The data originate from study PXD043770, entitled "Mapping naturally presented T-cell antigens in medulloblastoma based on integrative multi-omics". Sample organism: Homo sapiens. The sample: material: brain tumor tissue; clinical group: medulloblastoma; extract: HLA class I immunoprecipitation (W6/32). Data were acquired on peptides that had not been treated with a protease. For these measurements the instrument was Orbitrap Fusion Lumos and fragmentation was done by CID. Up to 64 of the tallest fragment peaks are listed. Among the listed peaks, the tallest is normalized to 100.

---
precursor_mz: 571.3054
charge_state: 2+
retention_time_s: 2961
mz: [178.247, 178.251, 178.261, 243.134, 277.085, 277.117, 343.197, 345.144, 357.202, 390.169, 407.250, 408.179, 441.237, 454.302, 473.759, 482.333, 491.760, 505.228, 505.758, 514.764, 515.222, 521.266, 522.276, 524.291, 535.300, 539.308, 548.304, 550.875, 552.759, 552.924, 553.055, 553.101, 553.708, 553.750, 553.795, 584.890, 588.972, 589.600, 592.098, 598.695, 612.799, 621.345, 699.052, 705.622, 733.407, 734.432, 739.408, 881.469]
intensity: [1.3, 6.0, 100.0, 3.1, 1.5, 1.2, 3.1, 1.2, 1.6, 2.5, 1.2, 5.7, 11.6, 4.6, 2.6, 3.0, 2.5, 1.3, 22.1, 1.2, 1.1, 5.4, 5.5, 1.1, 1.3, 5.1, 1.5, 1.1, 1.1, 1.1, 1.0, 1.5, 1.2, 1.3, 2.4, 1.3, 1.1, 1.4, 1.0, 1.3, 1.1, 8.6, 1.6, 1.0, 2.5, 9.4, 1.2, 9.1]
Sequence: RLHDVLM[+15.9949]EL (0.99)
Mass error: +0.1 ppm
Intensity explained: 36%
Backbone bonds with an ion: 6 of 8
Taxon: Homo sapiens
Stretches of unproven order: R1-H3
Fragment ions:
505.76: b(8)²⁺
441.24: b(7)²⁺
734.43: b(6)
881.47: b(7)
621.35: b(5)
408.18: y(3)
522.28: b(4)
521.27: y(4)
539.31: precursor-CH4SO²⁺
243.13: y(2)-H2O
390.17: y(3)-H2O
407.25: b(3)